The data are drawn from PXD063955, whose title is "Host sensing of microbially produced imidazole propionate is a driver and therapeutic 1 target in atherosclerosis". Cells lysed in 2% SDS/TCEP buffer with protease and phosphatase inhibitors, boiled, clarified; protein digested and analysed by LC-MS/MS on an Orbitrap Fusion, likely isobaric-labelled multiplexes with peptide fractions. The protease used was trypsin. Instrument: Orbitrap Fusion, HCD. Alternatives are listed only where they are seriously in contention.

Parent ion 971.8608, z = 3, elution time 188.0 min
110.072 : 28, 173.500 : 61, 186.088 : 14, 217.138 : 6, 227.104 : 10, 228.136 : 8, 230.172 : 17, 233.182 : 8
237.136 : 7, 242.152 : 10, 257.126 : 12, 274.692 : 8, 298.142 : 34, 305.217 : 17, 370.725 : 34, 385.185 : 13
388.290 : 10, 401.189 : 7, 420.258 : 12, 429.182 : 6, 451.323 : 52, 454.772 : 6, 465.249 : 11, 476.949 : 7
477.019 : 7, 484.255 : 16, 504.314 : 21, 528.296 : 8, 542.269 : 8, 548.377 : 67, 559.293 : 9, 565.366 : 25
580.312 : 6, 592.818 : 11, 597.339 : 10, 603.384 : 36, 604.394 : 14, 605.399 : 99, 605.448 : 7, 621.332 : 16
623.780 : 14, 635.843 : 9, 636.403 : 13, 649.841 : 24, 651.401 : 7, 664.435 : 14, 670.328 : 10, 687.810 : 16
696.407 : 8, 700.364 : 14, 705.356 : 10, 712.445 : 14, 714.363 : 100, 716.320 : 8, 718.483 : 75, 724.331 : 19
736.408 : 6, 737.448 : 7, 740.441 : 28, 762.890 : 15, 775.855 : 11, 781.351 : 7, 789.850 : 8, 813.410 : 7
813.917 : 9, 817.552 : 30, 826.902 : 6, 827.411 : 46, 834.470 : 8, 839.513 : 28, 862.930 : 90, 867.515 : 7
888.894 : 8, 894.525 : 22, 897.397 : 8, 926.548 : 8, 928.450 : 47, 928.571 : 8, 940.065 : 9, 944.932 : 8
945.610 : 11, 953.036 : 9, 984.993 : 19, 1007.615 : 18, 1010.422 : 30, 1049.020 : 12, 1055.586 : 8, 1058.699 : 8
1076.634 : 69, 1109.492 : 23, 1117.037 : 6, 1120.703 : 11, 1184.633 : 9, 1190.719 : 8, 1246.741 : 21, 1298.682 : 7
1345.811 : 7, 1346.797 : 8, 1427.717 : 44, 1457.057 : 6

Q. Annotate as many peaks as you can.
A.
  110.072 imm H
  227.104 int. EP
  228.136 int. QV
  237.136 int. VH
  242.152 int. LQ
  274.692 y2++
  298.142 int. PEA
  305.217 tag ion
  370.725 b4++
  420.258 b5++
  429.182 int. PEAM
  451.323 y1
  454.772 b6-H2O++
  504.314 b2
  528.296 b7++
  542.269 int. PEAML
  548.377 y2
  592.818 b8++
  603.384 b3
  605.399 y3
  621.332 b9++
  649.841 b10++
  670.328 int. PEAMLQ
  705.356 b11-H2O++
  712.445 a4
  714.363 b11++
  718.483 y4
  740.441 b4
  762.890 b12++
  817.552 y5
  827.411 b13++
  839.513 b5
  862.930 b14++
  926.548 b6
  928.450 b15++
  945.610 y6
  984.993 b16++
  1049.020 b17++
  1055.586 b7
  1058.699 y7
  1184.633 b8
  1298.682 b10
  1427.717 b11

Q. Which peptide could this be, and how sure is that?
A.
  (+304.21)-AQVHVSEEGGEPEAMLQVLGPK(+304.21), secure

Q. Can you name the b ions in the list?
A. b2, b3, b4, b5, b6, b7, b8, b9, b10, b11, b12, b13, b14, b15, b16 and b17.

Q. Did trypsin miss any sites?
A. No missed sites.

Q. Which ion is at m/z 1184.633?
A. m/z 1184.633 is due to b8, that is, the first 8 residues (AQVHVSEE), charge 1+.

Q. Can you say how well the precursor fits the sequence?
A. The theoretical m/z is 971.8594, which gives an error of +1.5 ppm.